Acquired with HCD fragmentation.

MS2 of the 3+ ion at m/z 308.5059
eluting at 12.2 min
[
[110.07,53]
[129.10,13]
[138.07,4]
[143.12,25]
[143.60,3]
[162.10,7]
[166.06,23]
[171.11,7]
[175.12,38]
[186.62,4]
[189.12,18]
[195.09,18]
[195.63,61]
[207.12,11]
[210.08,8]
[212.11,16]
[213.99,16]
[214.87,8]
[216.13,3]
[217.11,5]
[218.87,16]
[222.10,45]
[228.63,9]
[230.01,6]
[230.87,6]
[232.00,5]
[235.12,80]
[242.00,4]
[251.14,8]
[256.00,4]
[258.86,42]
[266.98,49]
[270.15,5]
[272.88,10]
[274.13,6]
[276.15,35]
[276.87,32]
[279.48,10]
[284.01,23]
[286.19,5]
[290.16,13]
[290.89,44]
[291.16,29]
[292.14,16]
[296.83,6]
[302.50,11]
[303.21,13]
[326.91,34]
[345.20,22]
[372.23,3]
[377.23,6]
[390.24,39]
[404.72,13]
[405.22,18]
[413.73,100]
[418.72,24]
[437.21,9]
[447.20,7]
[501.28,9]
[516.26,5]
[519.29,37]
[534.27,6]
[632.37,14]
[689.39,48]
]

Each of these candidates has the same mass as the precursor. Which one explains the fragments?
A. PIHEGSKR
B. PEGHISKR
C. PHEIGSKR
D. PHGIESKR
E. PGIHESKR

D (PHGIESKR). Matched ions (b and y): 6 for A, 6 for B, 9 for C, 13 for D and 8 for E.

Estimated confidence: 0.99
Labelled peaks:
110.07  H immonium
143.12  internal GI-CO
143.60  y2-NH3 2+
171.11  internal GI
175.12  y1
186.62  y3-H2O 2+
195.09  internal HG
195.63  y3 2+
207.12  a2
216.13  internal SK
217.11  b2-H2O
235.12  b2
251.14  y4-H2O 2+
274.13  b3-H2O
276.15  y7 3+
286.19  y2-NH3
292.14  b3
302.50  precursor-H2O 3+
303.21  y2
345.20  y6 2+
372.23  y3-H2O
377.23  a4
390.24  y3
404.72  y7-H2O 2+
405.22  b4
413.73  y7 2+
437.21  internal HGIE
501.28  y4-H2O
516.26  b5-H2O
519.29  y4
534.27  b5
632.37  y5
689.39  y6